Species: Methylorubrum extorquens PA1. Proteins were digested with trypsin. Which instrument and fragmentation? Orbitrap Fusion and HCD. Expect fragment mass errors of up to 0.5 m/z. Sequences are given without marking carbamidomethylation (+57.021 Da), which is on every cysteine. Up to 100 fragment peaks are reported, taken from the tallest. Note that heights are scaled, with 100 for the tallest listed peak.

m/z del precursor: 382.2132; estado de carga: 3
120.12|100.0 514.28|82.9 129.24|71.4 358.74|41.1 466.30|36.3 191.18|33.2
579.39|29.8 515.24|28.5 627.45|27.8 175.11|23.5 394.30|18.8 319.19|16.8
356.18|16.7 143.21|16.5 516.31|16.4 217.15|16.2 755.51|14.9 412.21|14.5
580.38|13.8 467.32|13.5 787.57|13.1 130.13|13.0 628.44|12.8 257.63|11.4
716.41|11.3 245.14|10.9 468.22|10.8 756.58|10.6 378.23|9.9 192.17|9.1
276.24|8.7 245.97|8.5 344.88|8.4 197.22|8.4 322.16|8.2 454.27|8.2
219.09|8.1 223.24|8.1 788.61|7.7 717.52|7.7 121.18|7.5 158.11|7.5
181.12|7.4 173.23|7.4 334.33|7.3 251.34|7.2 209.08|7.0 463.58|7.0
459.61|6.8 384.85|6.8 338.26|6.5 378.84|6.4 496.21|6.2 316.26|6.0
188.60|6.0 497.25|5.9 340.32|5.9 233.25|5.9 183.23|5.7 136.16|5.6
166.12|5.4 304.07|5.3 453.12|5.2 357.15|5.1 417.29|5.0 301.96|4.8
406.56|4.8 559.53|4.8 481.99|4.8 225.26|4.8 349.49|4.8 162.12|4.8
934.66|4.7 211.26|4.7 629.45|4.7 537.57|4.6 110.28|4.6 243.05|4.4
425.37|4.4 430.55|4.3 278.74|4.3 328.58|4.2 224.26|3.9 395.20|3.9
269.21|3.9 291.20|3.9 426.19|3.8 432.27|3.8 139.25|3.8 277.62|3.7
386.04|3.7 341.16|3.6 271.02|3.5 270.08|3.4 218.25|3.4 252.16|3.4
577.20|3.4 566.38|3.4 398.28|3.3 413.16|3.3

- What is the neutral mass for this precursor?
  Result 1143.618 Da; calc: (m/z − 1.00728) × 3.

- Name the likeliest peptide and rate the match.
  #1 LPFAHLFSGR (99%)

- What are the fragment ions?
  y1 +R (175.11) | y3 +SG (319.19) | y4 +F (466.30) | y5 +L (579.39) | y6 +H (716.41) | y6^2+ (358.74) | y7 +A (787.57) | y7^2+ (394.30) | y9^3+ +PF (344.88) | b2 +LP (211.26) | b5 +FAH (566.38) | y1-NH3 (158.11) | a2 (183.23) | F immonium (120.12) | y4 M+1 (467.32) | y5 M+1 (580.38) | y7 M+1 (788.61)

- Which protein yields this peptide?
  Aminotransferase class III-fold pyridoxal phosphate-dependent enzyme (KEC54_16230, A0AAX3W9N1), residues 77 to 86; the same sequence is also encoded elsewhere (other genes: 2).